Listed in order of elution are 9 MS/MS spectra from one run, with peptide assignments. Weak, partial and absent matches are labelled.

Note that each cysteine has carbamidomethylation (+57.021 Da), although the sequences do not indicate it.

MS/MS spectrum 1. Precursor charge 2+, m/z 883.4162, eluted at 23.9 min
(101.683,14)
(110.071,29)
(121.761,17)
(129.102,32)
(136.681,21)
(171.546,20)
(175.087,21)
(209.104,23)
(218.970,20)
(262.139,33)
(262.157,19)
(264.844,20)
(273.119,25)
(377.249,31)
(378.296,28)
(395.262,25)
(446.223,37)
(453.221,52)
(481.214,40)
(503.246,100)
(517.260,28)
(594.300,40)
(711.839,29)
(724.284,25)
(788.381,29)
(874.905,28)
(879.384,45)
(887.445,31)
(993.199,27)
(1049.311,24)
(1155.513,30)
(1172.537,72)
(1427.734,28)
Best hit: TGNAHLGHVFNDGPSDK
Confidence: very high
Other contenders: n/a
Modified residues: none
Precursor error: -0.1 ppm
Bonds covered: 9 of 16
Identified fragments: Imm-H 110.071 | y(1)-H2O 129.102 | internal AH 209.104 | y(2) 262.139 | b(3) 273.119 | y(4) 446.223 | a(5) 453.221 | b(5) 481.214 | y(5) 503.246 | b(6) 594.300 | y(13)++ 711.839 | b(8) 788.381 | p-NH3++ 874.905 | y(8) 879.384 | b(9) 887.445 | y(11)-NH3 1155.513 | y(11) 1172.537

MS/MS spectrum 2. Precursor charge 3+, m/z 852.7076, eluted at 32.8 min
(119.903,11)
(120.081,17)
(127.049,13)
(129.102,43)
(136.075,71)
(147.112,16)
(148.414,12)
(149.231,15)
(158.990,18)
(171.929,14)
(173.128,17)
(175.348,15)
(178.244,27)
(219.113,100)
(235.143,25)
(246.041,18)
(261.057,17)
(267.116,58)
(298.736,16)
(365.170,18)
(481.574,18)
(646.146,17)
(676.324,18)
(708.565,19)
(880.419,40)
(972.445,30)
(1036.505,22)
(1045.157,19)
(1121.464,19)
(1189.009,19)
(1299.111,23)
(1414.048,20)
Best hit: YMGNFSGDNYNEKGVGFTQNEGK
Confidence: low
Other contenders: n/a
Identified fragments: Imm-F 120.081 | y(1)-H2O 129.102 | Imm-Y 136.075 | y(1) 147.112 | a(2) 267.116 | y(6) 676.324 | y(8) 880.419 | y(18)++ 972.445 | y(10) 1036.505

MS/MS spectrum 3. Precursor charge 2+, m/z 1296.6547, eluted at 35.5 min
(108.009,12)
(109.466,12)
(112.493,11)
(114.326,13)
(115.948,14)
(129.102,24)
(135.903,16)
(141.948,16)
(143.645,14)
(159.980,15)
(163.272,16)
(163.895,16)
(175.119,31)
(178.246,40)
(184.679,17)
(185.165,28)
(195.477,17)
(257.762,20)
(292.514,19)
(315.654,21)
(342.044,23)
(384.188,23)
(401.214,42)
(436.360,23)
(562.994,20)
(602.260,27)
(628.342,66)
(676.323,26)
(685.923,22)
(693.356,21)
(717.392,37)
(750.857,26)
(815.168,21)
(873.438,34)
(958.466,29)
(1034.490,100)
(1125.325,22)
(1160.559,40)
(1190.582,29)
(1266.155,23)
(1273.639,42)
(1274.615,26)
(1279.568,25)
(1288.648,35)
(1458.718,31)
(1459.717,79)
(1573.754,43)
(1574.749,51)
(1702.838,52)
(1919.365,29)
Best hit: IVSGGEAYLKDGELTTTNDNLPER
Confidence: high
Other contenders: n/a
Modified residues: none
Precursor error: +9.0 ppm
Bonds covered: 10 of 23
Identified fragments: y(1) 175.119 | a(2) 185.165 | y(3)-NH3 384.188 | y(3) 401.214 | y(5) 628.342 | y(8) 958.466 | y(10) 1160.559 | b(12) 1190.582 | y(11) 1273.639 | y(13) 1459.717 | y(14) 1574.749 | y(15) 1702.838

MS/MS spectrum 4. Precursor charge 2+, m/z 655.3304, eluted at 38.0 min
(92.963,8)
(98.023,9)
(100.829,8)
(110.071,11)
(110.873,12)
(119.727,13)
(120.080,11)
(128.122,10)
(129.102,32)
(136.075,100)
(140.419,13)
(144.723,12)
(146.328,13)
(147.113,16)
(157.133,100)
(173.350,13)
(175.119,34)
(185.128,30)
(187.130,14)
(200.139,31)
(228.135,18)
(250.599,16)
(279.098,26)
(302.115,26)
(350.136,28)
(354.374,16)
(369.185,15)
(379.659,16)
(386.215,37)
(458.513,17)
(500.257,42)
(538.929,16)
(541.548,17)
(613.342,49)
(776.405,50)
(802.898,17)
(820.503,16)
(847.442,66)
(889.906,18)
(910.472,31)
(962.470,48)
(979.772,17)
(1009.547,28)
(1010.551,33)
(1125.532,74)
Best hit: AIYDAYLNPNR
Confidence: very high
Other contenders: n/a
Modified residues: none
Precursor error: -0.0 ppm
Bonds covered: 8 of 10
Identified fragments: Imm-Y 136.075 | a(2) 157.133 | y(1) 175.119 | b(2) 185.128 | internal LN-CO 200.139 | internal LN 228.135 | internal YD 279.098 | internal YDA 350.136 | y(3)-NH3 369.185 | y(3) 386.215 | y(4) 500.257 | y(5) 613.342 | y(6) 776.405 | y(7) 847.442 | y(8) 962.470 | y(9) 1125.532

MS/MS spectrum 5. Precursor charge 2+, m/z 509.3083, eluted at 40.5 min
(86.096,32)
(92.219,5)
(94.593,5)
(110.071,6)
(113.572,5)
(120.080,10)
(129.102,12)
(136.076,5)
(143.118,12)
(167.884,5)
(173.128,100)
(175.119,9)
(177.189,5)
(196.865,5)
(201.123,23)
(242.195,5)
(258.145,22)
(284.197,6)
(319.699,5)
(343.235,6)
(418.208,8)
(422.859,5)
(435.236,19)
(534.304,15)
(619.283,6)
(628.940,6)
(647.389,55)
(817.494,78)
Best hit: SIGIIVPYR
Confidence: very high
Other contenders: n/a
Modified residues: none
Precursor error: +0.2 ppm
Bonds covered: 6 of 8
Identified fragments: Imm-L/I 86.096 | Imm-Y 136.076 | a(2) 173.128 | y(1) 175.119 | b(2) 201.123 | b(3) 258.145 | internal IGI 284.197 | y(3)-NH3 418.208 | y(3) 435.236 | y(4) 534.304 | y(5) 647.389 | y(7) 817.494

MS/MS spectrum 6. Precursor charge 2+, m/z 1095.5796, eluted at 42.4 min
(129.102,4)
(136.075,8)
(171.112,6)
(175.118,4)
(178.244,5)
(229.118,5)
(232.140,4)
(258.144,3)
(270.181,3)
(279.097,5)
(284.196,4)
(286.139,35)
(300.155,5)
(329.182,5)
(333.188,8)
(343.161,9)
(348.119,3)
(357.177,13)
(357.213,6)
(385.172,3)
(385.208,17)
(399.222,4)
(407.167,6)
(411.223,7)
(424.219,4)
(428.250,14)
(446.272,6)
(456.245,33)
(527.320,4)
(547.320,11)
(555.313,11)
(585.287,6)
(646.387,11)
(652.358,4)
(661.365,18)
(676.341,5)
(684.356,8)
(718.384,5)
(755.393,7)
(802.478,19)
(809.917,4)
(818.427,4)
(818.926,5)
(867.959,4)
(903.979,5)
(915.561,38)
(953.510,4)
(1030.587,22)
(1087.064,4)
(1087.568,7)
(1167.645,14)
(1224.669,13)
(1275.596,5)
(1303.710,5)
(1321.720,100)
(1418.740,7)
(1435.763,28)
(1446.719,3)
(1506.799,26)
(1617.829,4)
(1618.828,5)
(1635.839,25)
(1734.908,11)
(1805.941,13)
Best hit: GDIVAVEANPGHDIGVVTLTGR
Confidence: very high
Other contenders: n/a
Modified residues: none
Precursor error: +0.3 ppm
Bonds covered: 18 of 21
Identified fragments: internal VA 171.112 | y(1) 175.118 | internal DI 229.118 | y(2) 232.140 | a(3) 258.144 | internal VAV 270.181 | internal IVA 284.196 | b(3) 286.139 | internal AVE 300.155 | y(3) 333.188 | a(4) 357.213 | b(4) 385.208 | internal DIVA 399.222 | internal PGHD 407.167 | a(5) 428.250 | y(4) 446.272 | b(5) 456.245 | a(6) 527.320 | y(5) 547.320 | b(6) 555.313 | y(6) 646.387 | y(13)-H2O++ 652.358 | y(13)++ 661.365 | b(7) 684.356 | y(14)++ 718.384 | b(8) 755.393 | y(8) 802.478 | y(16)-NH3++ 809.917 | y(16)++ 818.427 | y(16)++ isotope 818.926 | y(17)++ 867.959 | y(9) 915.561 | y(10) 1030.587 | p-NH3++ 1087.064 | p-NH3++ isotope 1087.568 | y(11) 1167.645 | y(12) 1224.669 | b(13) 1275.596 | y(13)-H2O 1303.710 | y(13) 1321.720 | y(14)-NH3 1418.740 | y(14) 1435.763 | y(15) 1506.799 | y(16)-H2O 1617.829 | y(16)-NH3 1618.828 | y(16) 1635.839 | y(17) 1734.908 | y(18) 1805.941

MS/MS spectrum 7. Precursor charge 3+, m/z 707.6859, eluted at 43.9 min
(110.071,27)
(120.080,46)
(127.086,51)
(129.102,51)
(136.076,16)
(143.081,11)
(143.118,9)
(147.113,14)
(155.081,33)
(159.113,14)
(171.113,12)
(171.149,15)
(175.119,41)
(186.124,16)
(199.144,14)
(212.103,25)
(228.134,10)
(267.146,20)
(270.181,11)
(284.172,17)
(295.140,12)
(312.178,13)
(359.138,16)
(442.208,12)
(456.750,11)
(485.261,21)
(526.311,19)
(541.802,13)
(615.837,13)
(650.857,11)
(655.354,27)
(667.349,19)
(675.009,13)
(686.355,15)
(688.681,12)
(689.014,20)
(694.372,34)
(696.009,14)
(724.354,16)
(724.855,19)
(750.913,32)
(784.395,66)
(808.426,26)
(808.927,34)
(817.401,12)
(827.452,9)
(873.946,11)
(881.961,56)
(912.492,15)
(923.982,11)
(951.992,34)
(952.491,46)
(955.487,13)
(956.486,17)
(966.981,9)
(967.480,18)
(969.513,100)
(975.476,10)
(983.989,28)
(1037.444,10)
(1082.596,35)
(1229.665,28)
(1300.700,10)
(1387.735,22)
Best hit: GPGM(ox)FDISAFLGKEETLHR
Confidence: very high
Other contenders: n/a
Modified residues: oxidation on M4
Precursor error: -0.1 ppm
Bonds covered: 17 of 18
Protein: Glutamate--tRNA ligase (gltX, A0A2A6EF76)
Identified fragments: Imm-H 110.071 | Imm-F 120.080 | a(2) 127.086 | internal LG-CO 143.118 | b(2) 155.081 | internal LG 171.113 | y(1) 175.119 | internal GK 186.124 | b(3) 212.103 | b(4)-CH4SO 295.140 | y(2) 312.178 | b(4) 359.138 | b(5)-CH4SO 442.208 | y(7)++ 456.750 | y(8)++ 485.261 | y(4) 526.311 | y(9)++ 541.802 | y(11)++ 650.857 | y(5) 655.354 | p-CH4SO+++ 686.355 | y(18)+++ 688.681 | y(18)+++ isotope 689.014 | y(12)++ 694.372 | b(14)-H2O++ 724.855 | y(13)++ 750.913 | y(6) 784.395 | y(14)++ 808.426 | y(14)++ isotope 808.927 | y(15)++ 881.961 | y(7) 912.492 | y(17)-CH4SO++ 951.992 | y(8)-NH3 952.491 | y(16)++ 955.487 | y(8) 969.513 | y(17)-NH3++ 975.476 | y(17)++ 983.989 | y(9) 1082.596 | y(10) 1229.665 | y(11) 1300.700 | y(12) 1387.735

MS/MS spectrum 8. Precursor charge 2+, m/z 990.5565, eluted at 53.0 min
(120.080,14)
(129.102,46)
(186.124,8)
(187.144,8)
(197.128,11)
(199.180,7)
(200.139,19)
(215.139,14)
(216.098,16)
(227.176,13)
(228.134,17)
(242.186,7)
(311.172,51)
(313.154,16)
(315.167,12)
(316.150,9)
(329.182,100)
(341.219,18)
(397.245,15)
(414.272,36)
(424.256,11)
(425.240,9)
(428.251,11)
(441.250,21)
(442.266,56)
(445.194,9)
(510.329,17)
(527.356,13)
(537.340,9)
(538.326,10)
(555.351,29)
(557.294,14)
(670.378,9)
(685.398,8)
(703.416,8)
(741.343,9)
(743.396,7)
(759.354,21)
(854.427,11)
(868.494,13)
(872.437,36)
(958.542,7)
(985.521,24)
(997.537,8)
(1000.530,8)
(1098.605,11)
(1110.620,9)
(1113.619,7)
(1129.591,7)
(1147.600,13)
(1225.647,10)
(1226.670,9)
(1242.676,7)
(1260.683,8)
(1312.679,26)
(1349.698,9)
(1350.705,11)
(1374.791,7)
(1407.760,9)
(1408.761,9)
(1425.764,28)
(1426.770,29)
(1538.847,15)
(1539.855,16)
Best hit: LTNLLLSDIEGKEIKFF
Confidence: very high
Other contenders: n/a
Modified residues: none
Precursor error: +0.3 ppm
Bonds covered: 12 of 16
Identified fragments: Imm-F 120.080 | internal GK 186.124 | a(2) 187.144 | b(2)-H2O 197.128 | internal LL-CO 199.180 | internal NL-CO 200.139 | b(2) 215.139 | internal TN 216.098 | internal LL 227.176 | internal NL 228.134 | internal IK 242.186 | b(3)-H2O 311.172 | y(2) 313.154 | internal EGK 315.167 | internal LSD 316.150 | b(3) 329.182 | internal NLL 341.219 | a(4) 414.272 | b(4)-H2O 424.256 | b(4)-NH3 425.240 | internal IEGK 428.251 | y(3) 441.250 | b(4) 442.266 | internal SDIE 445.194 | a(5) 527.356 | b(5)-H2O 537.340 | b(5)-NH3 538.326 | b(5) 555.351 | y(7) 868.494 | y(8) 997.537 | y(9) 1110.620 | y(10) 1225.647 | y(11) 1312.679 | y(12)-H2O 1407.760 | b(13)-H2O 1408.761 | y(12) 1425.764 | b(13) 1426.770 | y(13) 1538.847 | b(14) 1539.855

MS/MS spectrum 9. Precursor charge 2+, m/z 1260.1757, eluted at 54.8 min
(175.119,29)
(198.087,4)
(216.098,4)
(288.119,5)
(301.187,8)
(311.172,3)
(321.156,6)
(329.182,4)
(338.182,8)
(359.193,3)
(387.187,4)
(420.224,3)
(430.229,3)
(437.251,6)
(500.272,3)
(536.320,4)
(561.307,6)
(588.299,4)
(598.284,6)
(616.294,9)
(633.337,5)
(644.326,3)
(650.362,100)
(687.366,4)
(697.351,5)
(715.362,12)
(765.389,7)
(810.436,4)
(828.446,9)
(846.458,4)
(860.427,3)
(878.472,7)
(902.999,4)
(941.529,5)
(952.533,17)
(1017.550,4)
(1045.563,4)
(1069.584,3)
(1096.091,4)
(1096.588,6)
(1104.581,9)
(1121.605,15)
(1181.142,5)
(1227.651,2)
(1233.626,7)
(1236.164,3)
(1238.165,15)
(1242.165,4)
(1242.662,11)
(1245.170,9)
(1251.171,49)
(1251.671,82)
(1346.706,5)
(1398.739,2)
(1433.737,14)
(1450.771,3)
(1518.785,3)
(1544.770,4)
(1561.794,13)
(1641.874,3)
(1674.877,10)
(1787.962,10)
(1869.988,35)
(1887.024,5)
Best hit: ASGITGEVLLQSLESRLDNVVYR
Confidence: very high
Other contenders: n/a
Modified residues: none
Precursor error: -0.9 ppm
Bonds covered: 17 of 22
Protein: Small ribosomal subunit protein uS4 (rpsD, A0A0H5BM77)
Identified fragments: y(1) 175.119 | b(3)-H2O 198.087 | b(3) 216.098 | internal TGE 288.119 | a(4) 301.187 | b(4)-H2O 311.172 | y(2)-NH3 321.156 | b(4) 329.182 | y(2) 338.182 | internal SGIT 359.193 | internal TGEV 387.187 | y(3)-NH3 420.224 | b(5) 430.229 | y(3) 437.251 | y(4) 536.320 | a(7) 588.299 | b(7)-H2O 598.284 | b(7) 616.294 | y(5)-NH3 633.337 | y(5) 650.362 | a(8) 687.366 | b(8)-H2O 697.351 | b(8) 715.362 | y(6) 765.389 | b(9)-H2O 810.436 | b(9) 828.446 | y(14)++ 846.458 | y(7) 878.472 | y(15)++ 902.999 | b(10) 941.529 | y(16)++ 952.533 | y(8)-NH3 1017.550 | y(18)++ 1045.563 | b(11) 1069.584 | y(19)++ 1096.091 | y(19)++ isotope 1096.588 | y(9)-NH3 1104.581 | y(9) 1121.605 | y(21)++ 1181.142 | y(10)-NH3 1233.626 | p-H2O++ 1251.171 | p-NH3++ 1251.671 | y(11)-NH3 1346.706 | b(14) 1398.739 | y(12)-NH3 1433.737 | y(12) 1450.771 | y(13)-NH3 1561.794 | b(16) 1641.874 | y(14)-NH3 1674.877 | y(15)-NH3 1787.962 | b(18) 1869.988 | y(16)-NH3 1887.024

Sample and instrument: Species sampled: Prevotella intermedia ATCC 25611 = DSM 20706. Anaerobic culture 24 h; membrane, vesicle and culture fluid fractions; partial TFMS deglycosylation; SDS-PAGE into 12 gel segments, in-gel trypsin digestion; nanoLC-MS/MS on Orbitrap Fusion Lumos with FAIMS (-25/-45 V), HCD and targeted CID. Enzyme: trypsin. Instrument of acquisition: Orbitrap Fusion Lumos.